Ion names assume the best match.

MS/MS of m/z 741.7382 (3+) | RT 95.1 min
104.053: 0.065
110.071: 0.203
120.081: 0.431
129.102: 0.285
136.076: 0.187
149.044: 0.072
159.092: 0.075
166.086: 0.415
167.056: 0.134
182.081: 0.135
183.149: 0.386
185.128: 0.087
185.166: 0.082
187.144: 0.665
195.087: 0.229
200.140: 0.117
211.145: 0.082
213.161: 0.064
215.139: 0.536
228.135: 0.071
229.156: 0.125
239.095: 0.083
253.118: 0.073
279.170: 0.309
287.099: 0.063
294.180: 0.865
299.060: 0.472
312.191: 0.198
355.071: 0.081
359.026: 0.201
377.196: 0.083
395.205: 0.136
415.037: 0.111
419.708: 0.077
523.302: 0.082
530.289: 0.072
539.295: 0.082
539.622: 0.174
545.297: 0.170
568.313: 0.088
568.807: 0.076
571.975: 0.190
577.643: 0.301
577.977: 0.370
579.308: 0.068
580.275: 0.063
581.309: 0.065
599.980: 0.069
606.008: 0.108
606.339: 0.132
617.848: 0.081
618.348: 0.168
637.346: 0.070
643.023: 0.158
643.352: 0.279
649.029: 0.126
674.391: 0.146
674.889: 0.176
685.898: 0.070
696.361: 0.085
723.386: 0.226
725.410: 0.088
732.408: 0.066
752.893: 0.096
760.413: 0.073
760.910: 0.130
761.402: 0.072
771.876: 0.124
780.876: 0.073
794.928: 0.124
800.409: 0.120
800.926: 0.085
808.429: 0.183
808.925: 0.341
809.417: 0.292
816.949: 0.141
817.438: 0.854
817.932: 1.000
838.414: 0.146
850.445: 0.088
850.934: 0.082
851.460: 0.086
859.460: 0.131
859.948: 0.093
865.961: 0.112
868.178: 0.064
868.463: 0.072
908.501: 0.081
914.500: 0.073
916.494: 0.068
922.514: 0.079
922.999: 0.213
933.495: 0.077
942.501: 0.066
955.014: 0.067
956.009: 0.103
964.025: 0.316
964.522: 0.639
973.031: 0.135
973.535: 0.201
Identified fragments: 166.09 y1, 279.17 y2, 195.09 b2, 395.21 b4, 523.30 b5, 723.39 b7, 838.41 b8, 419.71 b8++, 568.81 b11++, 618.35 b12++, 674.89 b13++, 760.41 b15++, 817.44 b16++, 865.96 b17++, 922.51 b18++, 973.03 b19++, 377.20 b4-H2O, 808.43 b16-H2O++, 808.93 b16-NH3++, 964.03 b19-H2O++, 964.52 b19-NH3++, 294.18 int PIT-H2O, 312.19 int PIT, 110.07 imm H, 120.08 imm F, 760.91 b15++ iso1, 973.54 b19++ iso1
Candidate peptides:
1) HGTVKAEN[Deamidated]GKLVINGNPITIF: 95%
Monoisotopic mass: 2222.2059 Da
Mass error: -5.9 ppm
Matched intensity: 39%
Source protein: Glyceraldehyde-3-phosphate dehydrogenase (GAPDH, P04406)
Position in protein: 57-77
Organism: Homo sapiens
Observed mass: 2222.193 Da

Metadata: Organism: Homo sapiens. The sample: material: prefrontal cortex, sarkosyl-insoluble filament extract; clinical group: FTLD-TDP type C; extract: sarkosyl-insoluble, chymotrypsin digest; fraction: 5. Protease: chymotrypsin. The fragmentation method was HCD, and the measurements were made on Q Exactive Plus.